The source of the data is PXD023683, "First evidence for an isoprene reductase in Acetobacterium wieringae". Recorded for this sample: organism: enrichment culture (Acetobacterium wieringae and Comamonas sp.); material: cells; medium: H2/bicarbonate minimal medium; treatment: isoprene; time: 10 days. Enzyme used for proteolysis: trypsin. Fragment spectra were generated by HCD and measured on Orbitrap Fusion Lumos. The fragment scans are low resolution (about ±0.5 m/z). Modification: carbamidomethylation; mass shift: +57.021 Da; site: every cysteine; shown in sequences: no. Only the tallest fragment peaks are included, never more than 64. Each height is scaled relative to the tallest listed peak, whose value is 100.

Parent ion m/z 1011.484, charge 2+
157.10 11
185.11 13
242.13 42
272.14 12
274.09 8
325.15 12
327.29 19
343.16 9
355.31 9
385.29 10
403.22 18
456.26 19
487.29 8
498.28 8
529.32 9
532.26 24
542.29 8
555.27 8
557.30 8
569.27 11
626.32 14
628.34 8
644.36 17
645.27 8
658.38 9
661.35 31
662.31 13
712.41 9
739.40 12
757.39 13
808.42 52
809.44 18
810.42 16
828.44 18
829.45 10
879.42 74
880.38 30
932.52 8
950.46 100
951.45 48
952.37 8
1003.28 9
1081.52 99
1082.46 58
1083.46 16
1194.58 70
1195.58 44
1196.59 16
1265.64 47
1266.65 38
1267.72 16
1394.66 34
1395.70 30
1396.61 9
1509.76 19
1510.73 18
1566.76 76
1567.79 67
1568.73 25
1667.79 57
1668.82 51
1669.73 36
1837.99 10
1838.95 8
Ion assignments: 403.22 = y3 +NNR, 532.26 = y4 +E, 661.35 = y5 +E, 808.42 = y6 +F, 879.42 = y7 +A, 950.46 = y8 +A, 1081.52 = y9 +M, 1194.58 = y10 +L, 1265.64 = y11 +A, 1394.66 = y12 +E, 1509.76 = y13 +D, 1566.76 = y14 +G, 1667.79 = y15 +T, 1837.99 = y17 +GL, 185.11 = b2 +AL, 242.13 = b3 +G, 355.31 = b4 +L, 456.26 = b5 +T, 628.34 = b7 +GD, 757.39 = b8 +E, 828.44 = b9 +A, 272.14 = y2-NH3, 385.29 = y3-H2O, 644.36 = y5-NH3, 932.52 = y8-H2O, 739.40 = b8-H2O, 327.29 = a4, 157.10 = y1-H2O or a2, 1003.28 = precursor-NH3++, 645.27 = y5-NH3 13C, 662.31 = y5 13C, 809.44 = y6 13C, 829.45 = b9 13C, 880.38 = y7 13C, 951.45 = y8 13C, 1082.46 = y9 13C, 1195.58 = y10 13C, 1266.65 = y11 13C, 1395.70 = y12 13C, 1510.73 = y13 13C, 1567.79 = y14 13C, 1668.82 = y15 13C, 1838.95 = y17 13C
Suggested sequence: ALGLTGDEALMAAFEENNR [secure, 99%]
Matched intensity: 84%
Residues whose order the peaks leave open: A1-L2, N17-R19